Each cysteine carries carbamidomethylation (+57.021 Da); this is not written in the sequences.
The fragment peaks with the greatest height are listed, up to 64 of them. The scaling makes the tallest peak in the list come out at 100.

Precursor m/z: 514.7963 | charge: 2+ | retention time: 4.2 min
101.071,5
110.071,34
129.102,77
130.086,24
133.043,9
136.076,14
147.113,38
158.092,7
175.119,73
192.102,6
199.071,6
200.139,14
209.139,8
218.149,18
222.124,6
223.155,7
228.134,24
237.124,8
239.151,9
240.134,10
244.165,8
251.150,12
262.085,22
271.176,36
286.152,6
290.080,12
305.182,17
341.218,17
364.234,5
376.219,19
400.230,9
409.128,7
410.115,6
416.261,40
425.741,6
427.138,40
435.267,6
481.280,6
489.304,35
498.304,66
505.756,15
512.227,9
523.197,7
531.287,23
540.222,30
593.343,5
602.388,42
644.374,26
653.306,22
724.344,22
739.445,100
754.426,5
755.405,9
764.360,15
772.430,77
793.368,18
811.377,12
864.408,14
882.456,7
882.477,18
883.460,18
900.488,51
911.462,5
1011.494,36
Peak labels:
* 175.119 = y1 +R
* 416.261 = y4 +GAL
* 531.287 = y5 +D
* 644.374 = y6 +L
* 772.430 = y7 +Q
* 900.488 = y8 +Q
* 498.304 = b4
* 158.092 = y1-NH3
* 271.176 = y2-NH3
* 754.426 = y7-H2O
* 755.405 = y7-NH3
* 882.477 = y8-H2O
* 883.460 = y8-NH3
* 239.151 = b2-H2O
* 240.134 = b2-NH3
* 481.280 = b4-NH3
* 101.071 = Imm-Q
Best candidate: KQQLDGALR (99%)
PTMs: none
Chemical formula: C43H77N15O14
Theoretical neutral mass: 1027.5774 Da
Backbone bonds with an ion: 6 of 8
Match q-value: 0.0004
Observed mass: 1027.578 Da
Order taken from the database: G6-L8

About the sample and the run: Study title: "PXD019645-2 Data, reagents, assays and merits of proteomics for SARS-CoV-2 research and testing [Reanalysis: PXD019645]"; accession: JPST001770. Proteolysis: trypsin. Acquisition instrument: Orbitrap Fusion Lumos.